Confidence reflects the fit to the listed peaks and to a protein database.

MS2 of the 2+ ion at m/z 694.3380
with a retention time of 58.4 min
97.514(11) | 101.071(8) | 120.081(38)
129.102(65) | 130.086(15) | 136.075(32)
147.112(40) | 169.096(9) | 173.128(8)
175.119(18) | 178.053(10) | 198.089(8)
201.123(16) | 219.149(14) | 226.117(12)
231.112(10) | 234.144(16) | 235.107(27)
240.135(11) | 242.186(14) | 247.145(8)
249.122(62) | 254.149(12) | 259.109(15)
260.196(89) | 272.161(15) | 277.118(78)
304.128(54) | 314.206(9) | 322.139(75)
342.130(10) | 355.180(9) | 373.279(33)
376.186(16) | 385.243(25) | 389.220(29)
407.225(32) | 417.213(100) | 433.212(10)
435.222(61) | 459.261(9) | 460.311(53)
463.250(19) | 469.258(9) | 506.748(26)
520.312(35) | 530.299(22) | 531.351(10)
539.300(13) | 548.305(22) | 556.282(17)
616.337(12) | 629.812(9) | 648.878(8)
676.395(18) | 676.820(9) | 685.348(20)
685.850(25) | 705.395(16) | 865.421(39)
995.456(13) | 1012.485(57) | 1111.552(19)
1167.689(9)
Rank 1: EFVFC[+57.0215]NKTQSK (very high)
Modifications: carbamidomethylation on C5
Precursor mass error: +0.9 ppm
Intensity explained: 36%
Bonds covered: 8 of 10
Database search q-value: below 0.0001
Protein match: Large ribosomal subunit protein bL35m (MRPL35, Q9NZE8)
Location: 146-156
Species: Homo sapiens
Measured neutral mass: 1386.661 Da
Order not shown by the fragments: N6-K7, T8-Q9
Matched peaks: 147.112 y1, 234.144 y2, 463.250 y4, 705.395 y6, 865.421 y7, 433.212 y7(2+), 1012.485 y8, 506.748 y8(2+), 1111.552 y9, 556.282 y9(2+), 629.812 y10(2+), 277.118 b2, 376.186 b3, 129.102 y1-H2O, 130.086 y1-NH3, 995.456 y8-NH3, 259.109 b2-H2O, 249.122 a2, 101.071 immonium Q, 120.081 immonium F

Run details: Species in the dataset: Homo sapiens and Mus musculus. Proteolysis: trypsin. MS used: Q Exactive.